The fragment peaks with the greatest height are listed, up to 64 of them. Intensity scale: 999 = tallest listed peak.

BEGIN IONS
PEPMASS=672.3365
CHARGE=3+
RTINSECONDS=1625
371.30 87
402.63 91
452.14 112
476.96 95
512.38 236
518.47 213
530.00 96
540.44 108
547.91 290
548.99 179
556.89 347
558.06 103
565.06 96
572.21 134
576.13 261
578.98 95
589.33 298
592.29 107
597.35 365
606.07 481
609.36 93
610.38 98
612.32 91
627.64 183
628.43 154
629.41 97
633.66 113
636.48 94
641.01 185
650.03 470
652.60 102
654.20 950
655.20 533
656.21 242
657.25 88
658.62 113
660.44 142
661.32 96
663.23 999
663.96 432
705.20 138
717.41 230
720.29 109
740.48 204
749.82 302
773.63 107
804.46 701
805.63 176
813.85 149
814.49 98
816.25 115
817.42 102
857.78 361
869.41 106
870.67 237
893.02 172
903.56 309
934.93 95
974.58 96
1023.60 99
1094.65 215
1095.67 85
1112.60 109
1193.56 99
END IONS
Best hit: ETAPAKEQDAAVSQAEIEK [0.99]
Molecular formula: C84H139N23O34; Error: +1.1 ppm; Backbone bonds with an ion: 11 of 18
Assignments: b(9)-H2O²⁺ 476.96, b(10)-H2O²⁺ 512.38, y(4) 518.47, b(11)-H2O²⁺ 547.91, b(11)²⁺ 556.89, y(5) 589.33, b(12)-H2O²⁺ 597.35, b(12)²⁺ 606.07, b(13)-H2O²⁺ 641.01, b(13)²⁺ 650.03, y(6) 717.41, b(15)²⁺ 749.82, y(14)²⁺ 773.63, y(7) 804.46, y(7) iso1 805.63, b(16)²⁺ 813.85, y(16)²⁺ 857.78, b(17)²⁺ 870.67, y(17)²⁺ 893.02, y(8) 903.56, y(9) 974.58, b(11) 1112.60

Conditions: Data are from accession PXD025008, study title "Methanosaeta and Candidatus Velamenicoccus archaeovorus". Metaproteomics of a methanogenic limonene-degrading enrichment culture containing Methanosaeta and the Omnitrophica (OP3) epibiont Candidatus Velamenicoccus archaeovorus, to study its predatory metabolism. Two replicate cultures were split by differential centrifugation into three cell fractions (10kS cells, 100S aggregates, 100S cells), each separated by SDS-PAGE into 10 gel slices. Recorded for this sample: run type: fraction series; organism: Methanosaeta and Candidatus Velamenicoccus archaeovorus (enrichment culture); material: cells; medium: methanogenic medium with limonene as carbon source; fraction: gel slice 02. Digestion protease: trypsin. MS2 spectra: CID, acquired on LTQ Orbitrap Velos. The fragment scans are low resolution (about ±0.5 m/z).